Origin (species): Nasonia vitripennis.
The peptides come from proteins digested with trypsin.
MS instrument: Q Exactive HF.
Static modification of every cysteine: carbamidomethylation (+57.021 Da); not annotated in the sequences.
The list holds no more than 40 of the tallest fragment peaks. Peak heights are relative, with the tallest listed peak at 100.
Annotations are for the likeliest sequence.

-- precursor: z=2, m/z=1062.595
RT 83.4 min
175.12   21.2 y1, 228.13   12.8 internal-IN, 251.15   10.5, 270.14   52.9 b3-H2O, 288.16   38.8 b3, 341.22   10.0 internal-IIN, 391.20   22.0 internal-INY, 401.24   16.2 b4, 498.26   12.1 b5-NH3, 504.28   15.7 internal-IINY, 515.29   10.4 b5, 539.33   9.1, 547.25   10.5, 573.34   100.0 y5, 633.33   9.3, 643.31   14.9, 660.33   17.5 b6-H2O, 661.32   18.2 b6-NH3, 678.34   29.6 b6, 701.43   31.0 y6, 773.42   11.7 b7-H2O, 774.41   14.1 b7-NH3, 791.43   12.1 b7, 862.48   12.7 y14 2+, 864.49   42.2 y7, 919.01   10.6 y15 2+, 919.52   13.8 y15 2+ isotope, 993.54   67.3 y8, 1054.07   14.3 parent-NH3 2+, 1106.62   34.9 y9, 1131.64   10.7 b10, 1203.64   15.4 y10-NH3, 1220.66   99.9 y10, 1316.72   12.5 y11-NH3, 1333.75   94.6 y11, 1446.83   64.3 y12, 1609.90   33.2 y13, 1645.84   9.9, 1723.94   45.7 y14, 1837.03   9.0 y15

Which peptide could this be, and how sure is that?
SSIINYLLNIEYKPTSLR
Confidence: 90%

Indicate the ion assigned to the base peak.
Assignment for m/z 573.34: y5, i.e. the last 5 residues (PTSLR), charge 1+.